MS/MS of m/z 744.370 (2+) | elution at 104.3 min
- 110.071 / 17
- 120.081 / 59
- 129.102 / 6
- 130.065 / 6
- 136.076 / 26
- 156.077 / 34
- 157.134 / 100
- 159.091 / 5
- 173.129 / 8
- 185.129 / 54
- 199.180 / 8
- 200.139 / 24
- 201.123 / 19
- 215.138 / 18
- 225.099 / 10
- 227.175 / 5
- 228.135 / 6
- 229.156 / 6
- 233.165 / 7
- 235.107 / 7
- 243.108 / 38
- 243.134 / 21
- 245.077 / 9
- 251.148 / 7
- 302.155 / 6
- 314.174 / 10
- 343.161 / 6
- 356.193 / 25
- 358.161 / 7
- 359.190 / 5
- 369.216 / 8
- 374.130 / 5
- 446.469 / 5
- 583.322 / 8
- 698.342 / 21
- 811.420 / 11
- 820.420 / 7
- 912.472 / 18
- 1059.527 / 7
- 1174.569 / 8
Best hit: ALEDFTLDNILSH
Certainty: 99%
Runners-up: none
Modified residues: none
Monoisotopic mass: 1486.7304 Da
Explained intensity: 84%
Source protein: DNA repair protein RAD51 homolog 3 (RAD51C, O43502)
Residues: 195-207
Taxon: Homo sapiens
Neutral mass: 1486.725 Da
Matched peaks:
y1	156.077
y2	243.108
y3	356.193
y5	583.322
y6	698.342
y7	811.420
y8	912.472
y9	1059.527
y10	1174.569
b2	185.129
b3	314.174
y2-H2O	225.099
a2	157.134
internal LS-CO	173.129
internal IL-CO	199.180
internal NI-CO	200.139
internal LS	201.123
internal TL	215.138
internal IL	227.175
internal NI	228.135
internal LE	243.134
internal ED	245.077
internal LDN	343.161
internal LED	358.161
immonium H	110.071
immonium F	120.081

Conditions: Derived from Homo sapiens. Precursors were fragmented using HCD.